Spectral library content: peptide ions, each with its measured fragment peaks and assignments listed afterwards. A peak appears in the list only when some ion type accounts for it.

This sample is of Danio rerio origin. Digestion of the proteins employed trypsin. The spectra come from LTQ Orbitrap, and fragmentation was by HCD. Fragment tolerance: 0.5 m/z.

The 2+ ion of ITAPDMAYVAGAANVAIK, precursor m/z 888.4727
147.21	124	y1
187.19	73	a2
197.20	482	b2-18
215.15	97	b2
260.24	140	y2
268.19	242	b3-18
331.32	161	y3
355.15	132	a4
430.25	110	y4
457.19	92	y10^2+
615.41	196	y6
686.59	169	y7
743.42	734	y8
744.28	261	y8 13C
746.06	983	y15^2+
781.50	221	y16^2+
814.41	999	y9
815.49	218	y9 13C
879.76	141	precursor-18^2+
913.51	677	y10
914.53	300	y10 13C
1005.52	42	a10
1076.59	997	y11
1077.60	361	y11 13C
1147.64	536	y12
1148.72	183	y12 13C
1278.66	170	y13
1279.76	53	y13 13C
1393.70	121	y14
1394.61	52	y14 13C
1472.73	47	y15-18
1490.78	374	y15
1491.76	222	y15 13C
1561.92	86	y16
1562.88	50	y16 13C
1612.90	12	b17-17
ID confidence: 99%

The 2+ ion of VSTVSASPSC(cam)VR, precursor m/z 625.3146
159.09	60	a2
175.20	72	y1
187.17	64	b2
270.09	280	b3-18
288.22	147	b3
618.26	345	y5
705.32	344	y6
706.18	135	y6 13C
776.35	488	y7
777.41	112	y7 13C
863.34	999	y8
864.45	186	y8 13C
962.51	174	y9
1063.38	125	y10
1150.50	24	y11
ID confidence: 99%

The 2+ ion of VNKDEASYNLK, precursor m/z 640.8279
129.02	999	y1-18
136.05	235	Imm-Y
243.15	243	y2-17
260.13	220	y2
357.23	300	y3-17
374.21	135	y3
534.49	374	y9^2+
591.24	200	y10^2+
624.30	149	y5
695.39	291	y6
744.39	94	b7
824.43	410	y7
939.49	596	y8
940.46	228	y8 13C
1067.54	181	y9
ID confidence: 99%